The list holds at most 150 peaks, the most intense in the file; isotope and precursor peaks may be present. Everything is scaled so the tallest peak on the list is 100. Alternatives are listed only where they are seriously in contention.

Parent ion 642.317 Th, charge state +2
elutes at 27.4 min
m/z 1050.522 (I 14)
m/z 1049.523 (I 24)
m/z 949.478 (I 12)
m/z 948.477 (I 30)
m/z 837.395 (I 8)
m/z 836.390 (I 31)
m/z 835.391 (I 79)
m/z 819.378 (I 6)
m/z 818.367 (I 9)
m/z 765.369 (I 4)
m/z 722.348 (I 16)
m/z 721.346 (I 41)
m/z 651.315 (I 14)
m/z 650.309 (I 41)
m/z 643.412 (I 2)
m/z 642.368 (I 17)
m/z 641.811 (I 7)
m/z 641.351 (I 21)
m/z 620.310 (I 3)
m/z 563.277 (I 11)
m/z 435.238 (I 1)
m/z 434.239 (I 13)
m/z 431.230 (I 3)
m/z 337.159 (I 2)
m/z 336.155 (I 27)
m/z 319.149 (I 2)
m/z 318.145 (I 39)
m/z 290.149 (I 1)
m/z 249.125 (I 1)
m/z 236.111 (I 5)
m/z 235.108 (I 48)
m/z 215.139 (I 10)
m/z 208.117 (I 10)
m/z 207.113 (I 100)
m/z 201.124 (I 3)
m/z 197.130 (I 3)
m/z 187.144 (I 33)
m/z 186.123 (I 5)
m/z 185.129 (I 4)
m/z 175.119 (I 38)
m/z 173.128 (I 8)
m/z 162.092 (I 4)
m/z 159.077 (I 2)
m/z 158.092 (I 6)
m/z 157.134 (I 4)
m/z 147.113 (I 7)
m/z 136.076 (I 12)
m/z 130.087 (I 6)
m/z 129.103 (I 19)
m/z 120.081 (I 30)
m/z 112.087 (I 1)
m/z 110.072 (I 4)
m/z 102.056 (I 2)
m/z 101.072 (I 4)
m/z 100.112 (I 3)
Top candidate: SFTLNASESTAR (0.99)
PTMs: none | Elemental formula: C53H86N16O21 | Matched intensity: 83% | Bonds covered: 8 of 11 | Neutral mass: 1282.619 Da | Order taken from the database: S1-F2, S9-A11
Peaks accounted for: a2+ (207.113) | y8+ (835.391) | b2+ (235.108) | b7+ (721.346) | y6+ (650.309) | b3-H2O+ (318.145) | y1+ (175.119) | internal TL-CO (187.144) | y8+ isotope (836.390) | imm F (120.081) | y9+ (948.477) | b3+ (336.155) | y10+ (1049.523) | b7+ isotope (722.348) | y6+ isotope (651.315) | y10+ isotope (1050.522) | y4+ (434.239) | y9+ isotope (949.478) | b5+ (563.277) | a2+ isotope (208.117) | internal TL (215.139) | y8-NH3+ (818.367) | y8+ 2nd isotope (837.395) | y1-NH3+ (158.092) | b2+ isotope (236.111) | internal TL-H2O (197.130) | b4-H2O+ (431.230) | imm E (102.056) | b3+ isotope (337.159) | b3-H2O+ isotope (319.149) | internal AS (159.077) | imm R-NH3 (112.087) | y4+ isotope (435.238) | internal FT (249.125)

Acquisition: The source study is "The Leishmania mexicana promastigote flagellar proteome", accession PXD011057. The sample comes from Leishmania mexicana MHOM/GT/2001/U1103. The sample: run type: fraction series; time: promastigote stage; material: deflagellated cell bodies; extract: detergent-soluble (1% octylglucoside supernatant); fraction: gel slice 3. For digestion, trypsin was used. The instrument in this experiment was Q Exactive.